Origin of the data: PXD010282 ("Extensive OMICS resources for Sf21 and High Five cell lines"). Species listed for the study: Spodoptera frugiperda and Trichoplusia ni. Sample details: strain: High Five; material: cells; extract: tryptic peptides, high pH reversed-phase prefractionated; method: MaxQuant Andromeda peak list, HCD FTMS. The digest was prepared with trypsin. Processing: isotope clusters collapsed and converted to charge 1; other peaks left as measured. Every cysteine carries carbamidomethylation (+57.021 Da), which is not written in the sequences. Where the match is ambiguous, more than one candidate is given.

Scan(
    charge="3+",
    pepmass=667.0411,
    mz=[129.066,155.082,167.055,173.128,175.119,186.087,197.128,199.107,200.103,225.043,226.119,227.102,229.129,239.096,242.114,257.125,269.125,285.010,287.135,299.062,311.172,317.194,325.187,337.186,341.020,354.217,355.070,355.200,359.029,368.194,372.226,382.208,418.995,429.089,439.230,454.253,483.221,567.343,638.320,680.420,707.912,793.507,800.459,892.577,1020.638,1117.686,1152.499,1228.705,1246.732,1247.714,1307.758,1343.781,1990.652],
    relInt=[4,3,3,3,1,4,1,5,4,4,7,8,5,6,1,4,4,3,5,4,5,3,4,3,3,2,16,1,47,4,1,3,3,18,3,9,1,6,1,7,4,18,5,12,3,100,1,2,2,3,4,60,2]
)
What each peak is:
175.119: y1
317.194: y3
454.253: y4
567.343: y5
680.420: y6
793.507: y7
892.577: y8
1020.638: y9
1117.686: y10
1246.732: y11
1343.781: y12
707.912: y13(2+)
800.459: y16(2+)
129.066: b2
200.103: b3
287.135: b4
229.129: y2-NH3
269.125: b4-H2O
382.208: b5-H2O
439.230: b6-H2O
638.320: b9-H2O
186.087: int GAG
199.107: int PE-CO
226.119: int PQ
227.102: int PE
257.125: int GAGA
325.187: int PQV
Potential peptides:
1. GAASLGAGAPEPQVLLLHAAR [almost certain]
Mods: none; Elemental formula: C88H147N27O26; Precursor mass error: +0.2 ppm; Intensity explained: 67%; Bonds covered: 16 of 20; Precursor neutral mass: 1998.101 Da